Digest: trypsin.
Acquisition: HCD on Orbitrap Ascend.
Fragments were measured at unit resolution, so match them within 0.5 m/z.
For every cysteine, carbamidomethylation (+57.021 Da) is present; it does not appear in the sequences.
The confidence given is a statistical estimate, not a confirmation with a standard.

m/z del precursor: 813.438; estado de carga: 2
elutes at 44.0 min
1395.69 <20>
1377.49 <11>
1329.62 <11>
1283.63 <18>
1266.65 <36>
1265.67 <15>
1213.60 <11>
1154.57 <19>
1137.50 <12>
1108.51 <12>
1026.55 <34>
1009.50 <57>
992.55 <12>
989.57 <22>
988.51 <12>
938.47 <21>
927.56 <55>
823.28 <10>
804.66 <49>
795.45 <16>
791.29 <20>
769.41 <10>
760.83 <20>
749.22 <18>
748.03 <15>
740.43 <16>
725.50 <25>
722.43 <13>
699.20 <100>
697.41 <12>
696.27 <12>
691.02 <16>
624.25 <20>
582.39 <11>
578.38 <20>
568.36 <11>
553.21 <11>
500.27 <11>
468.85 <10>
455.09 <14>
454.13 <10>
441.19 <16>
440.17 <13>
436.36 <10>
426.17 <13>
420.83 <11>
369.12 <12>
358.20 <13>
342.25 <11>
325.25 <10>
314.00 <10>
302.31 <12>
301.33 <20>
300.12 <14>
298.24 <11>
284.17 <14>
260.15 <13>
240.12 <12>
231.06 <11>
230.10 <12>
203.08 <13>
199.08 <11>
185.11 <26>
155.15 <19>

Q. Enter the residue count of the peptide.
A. Peptide length = 14 residues.

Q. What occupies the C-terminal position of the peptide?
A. Arginine (R).

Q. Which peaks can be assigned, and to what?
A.
ion	m/z
b6	699.20
y9-NH3	1009.50
y8	927.56
parent-H2O++	804.66
y11-NH3	1266.65
y9	1026.55
y1	185.11
y6	725.50
y10	1154.57
y11	1283.63
y11-H2O	1265.67
b4-NH3	455.09
b9	988.51
y7++	420.83
y2	298.24
b4-H2O	454.13
b7-NH3	769.41
b3-H2O	325.25

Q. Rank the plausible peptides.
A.
1) LTQEQVSDSQVLIR(+10.01) (secure)

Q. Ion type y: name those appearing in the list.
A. y1, y2, y6, y7, y8, y9, y10 and y11.

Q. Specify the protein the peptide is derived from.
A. ER membrane protein complex subunit 3 (EMC3, Q9P0I2), residues 44 to 57.

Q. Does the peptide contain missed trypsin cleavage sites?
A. It has none.

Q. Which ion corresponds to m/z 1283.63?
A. m/z: 1283.63 | Ion: y11 | Description: the last 11 residues (EQVSDSQVLIR), charge 1+